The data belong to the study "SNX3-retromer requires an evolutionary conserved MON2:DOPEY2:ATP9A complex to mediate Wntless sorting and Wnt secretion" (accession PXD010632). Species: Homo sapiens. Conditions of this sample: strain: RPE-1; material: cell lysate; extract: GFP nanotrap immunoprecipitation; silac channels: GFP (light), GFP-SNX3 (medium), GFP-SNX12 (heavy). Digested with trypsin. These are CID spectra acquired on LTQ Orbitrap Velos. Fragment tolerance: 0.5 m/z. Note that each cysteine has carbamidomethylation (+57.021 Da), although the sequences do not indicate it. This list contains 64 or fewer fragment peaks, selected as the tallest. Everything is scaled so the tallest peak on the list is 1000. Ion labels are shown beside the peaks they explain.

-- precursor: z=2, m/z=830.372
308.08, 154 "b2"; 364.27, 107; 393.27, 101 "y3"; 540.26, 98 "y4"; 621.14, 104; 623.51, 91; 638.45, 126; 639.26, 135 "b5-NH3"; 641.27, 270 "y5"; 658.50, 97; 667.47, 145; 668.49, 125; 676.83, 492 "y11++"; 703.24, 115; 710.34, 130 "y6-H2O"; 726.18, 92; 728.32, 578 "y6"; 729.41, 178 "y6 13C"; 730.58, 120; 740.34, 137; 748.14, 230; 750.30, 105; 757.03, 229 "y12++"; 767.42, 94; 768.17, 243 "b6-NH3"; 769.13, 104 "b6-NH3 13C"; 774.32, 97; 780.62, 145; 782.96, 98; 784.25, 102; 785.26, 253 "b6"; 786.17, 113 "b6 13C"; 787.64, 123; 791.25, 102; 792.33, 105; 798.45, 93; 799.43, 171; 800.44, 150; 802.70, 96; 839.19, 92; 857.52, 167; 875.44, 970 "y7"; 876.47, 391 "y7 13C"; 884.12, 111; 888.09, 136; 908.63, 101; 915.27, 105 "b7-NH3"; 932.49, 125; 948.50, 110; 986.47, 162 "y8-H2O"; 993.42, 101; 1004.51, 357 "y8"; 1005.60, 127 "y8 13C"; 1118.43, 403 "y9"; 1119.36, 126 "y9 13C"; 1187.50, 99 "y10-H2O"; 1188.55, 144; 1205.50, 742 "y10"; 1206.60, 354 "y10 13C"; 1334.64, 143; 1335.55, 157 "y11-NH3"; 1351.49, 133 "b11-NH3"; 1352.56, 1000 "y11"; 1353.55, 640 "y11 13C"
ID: FCFSNEFSTFTHK[Label:13C(6)15N(2)]
ID confidence: 0.99
Formula: C70[13C]6H102N16[15N]2O22S
Monoisotopic mass: 1658.7279 Da
Matched intensity: 68%
Cleavages seen: 10 of 12
Neutral mass: 1658.729 Da
Stretches of unproven order: T11-K13